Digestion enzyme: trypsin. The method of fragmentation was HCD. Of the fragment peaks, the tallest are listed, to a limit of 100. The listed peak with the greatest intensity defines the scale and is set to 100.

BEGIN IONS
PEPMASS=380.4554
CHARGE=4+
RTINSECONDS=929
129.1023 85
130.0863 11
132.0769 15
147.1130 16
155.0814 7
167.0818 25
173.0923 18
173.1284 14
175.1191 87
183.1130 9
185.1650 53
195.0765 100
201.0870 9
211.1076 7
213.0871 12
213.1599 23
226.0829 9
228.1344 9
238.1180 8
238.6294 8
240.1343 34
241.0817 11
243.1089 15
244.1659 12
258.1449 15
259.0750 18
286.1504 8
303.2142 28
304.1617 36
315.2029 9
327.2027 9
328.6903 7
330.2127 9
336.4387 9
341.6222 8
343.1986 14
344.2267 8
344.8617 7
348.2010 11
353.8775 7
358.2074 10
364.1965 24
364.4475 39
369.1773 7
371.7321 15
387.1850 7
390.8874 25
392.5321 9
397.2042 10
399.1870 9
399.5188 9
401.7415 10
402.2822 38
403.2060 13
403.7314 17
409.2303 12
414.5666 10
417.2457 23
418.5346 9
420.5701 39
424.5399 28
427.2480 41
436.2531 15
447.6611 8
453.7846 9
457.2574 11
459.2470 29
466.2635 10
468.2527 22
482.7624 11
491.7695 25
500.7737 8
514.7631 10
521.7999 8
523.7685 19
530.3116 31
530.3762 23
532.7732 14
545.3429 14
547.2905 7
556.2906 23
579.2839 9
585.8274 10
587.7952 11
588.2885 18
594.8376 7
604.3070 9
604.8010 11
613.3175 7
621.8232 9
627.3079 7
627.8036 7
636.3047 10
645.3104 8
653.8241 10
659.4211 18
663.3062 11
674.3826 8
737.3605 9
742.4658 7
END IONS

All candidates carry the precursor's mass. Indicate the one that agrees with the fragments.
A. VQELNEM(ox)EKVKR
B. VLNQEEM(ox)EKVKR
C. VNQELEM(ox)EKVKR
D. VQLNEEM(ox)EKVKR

VLNQEEM(ox)EKVKR, listed as B.

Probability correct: 0.99
Fragment matches:
ion	m/z
y1	175.1191
a2	185.1650
b2	213.1599
y2	303.2142
b3	327.2027
y5²⁺	330.2127
y6-CH4SO²⁺	371.7321
y3	402.2822
y6²⁺	403.7314
y7-CH4SO²⁺	436.2531
y7-H2O²⁺	459.2470
y7²⁺	468.2527
y8-CH4SO²⁺	500.7737
y8-H2O²⁺	523.7685
y4	530.3762
y8²⁺	532.7732
y9-H2O²⁺	587.7952
y9-NH3²⁺	588.2885
y10-CH4SO²⁺	621.8232
y10-NH3²⁺	645.3104
y10²⁺	653.8241
y5	659.4211